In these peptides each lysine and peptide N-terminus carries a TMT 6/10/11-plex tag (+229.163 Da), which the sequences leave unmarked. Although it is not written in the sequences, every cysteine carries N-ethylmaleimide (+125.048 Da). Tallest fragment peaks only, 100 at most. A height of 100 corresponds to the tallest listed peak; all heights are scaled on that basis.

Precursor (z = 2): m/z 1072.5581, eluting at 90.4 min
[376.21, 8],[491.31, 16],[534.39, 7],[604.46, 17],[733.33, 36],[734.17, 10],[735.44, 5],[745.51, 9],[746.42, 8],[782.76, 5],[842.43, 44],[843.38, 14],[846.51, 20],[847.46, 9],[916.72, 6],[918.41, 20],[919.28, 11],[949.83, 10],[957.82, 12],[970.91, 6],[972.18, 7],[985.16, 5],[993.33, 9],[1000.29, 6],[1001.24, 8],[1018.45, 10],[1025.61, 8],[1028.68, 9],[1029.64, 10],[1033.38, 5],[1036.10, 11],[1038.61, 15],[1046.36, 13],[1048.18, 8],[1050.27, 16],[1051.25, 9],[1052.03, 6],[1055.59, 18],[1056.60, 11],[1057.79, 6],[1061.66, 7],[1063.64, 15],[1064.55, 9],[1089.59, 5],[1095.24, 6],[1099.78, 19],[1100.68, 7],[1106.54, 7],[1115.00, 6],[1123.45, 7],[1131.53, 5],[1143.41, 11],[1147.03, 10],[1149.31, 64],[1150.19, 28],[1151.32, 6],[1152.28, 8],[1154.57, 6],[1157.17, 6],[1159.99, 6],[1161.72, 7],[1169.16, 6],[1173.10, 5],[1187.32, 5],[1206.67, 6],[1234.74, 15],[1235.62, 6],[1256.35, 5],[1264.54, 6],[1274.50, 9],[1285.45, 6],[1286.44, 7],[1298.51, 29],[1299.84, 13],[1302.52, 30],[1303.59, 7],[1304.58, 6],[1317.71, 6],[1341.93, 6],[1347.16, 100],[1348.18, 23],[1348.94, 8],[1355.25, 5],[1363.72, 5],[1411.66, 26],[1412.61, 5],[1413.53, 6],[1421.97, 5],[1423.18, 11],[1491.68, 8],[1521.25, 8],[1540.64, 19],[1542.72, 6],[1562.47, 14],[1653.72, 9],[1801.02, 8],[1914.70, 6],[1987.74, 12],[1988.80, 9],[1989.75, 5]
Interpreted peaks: y1 at 376.21 | y3 at 534.39 | y5 at 745.51 | y6 at 842.43 | y8 at 1298.51 | y9 at 1411.66 | y10 at 1540.64 | y11 at 1653.72 | y12 at 1801.02 | b2 at 491.31 | b3 at 604.46 | b4 at 733.33 | b5 at 846.51 | b7 at 1302.52 | b7-NH3 at 1285.45 | precursor-H2O^2 at 1063.64 | b4 isotope at 734.17 | y6 isotope at 843.38 | b5 isotope at 847.46 | b7 isotope at 1303.59 | y9 isotope at 1412.61
Best hit: NFIELCCPPNSAK (prob. 0.99)
Modified residues: only the fixed ones
Calculated mass: 2143.0848 Da
Error: +7.9 ppm
Share of listed intensity explained: 29%
Bonds covered: 9 of 12
Protein match: tRNA (uracil-5-)-methyltransferase homolog B (Trmt2b, Q8BQJ6)
Species: Mus musculus
Observed mass: 2143.102 Da
Residues the ladder does not order: P9-N10, S11-A12

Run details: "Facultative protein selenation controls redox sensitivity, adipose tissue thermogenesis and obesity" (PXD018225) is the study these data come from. The sample derives from Mus musculus. Digestion: trypsin. Precursors were fragmented using CID; instrument: LTQ Orbitrap Velos. MS2 resolution: low (0.5 m/z tolerance).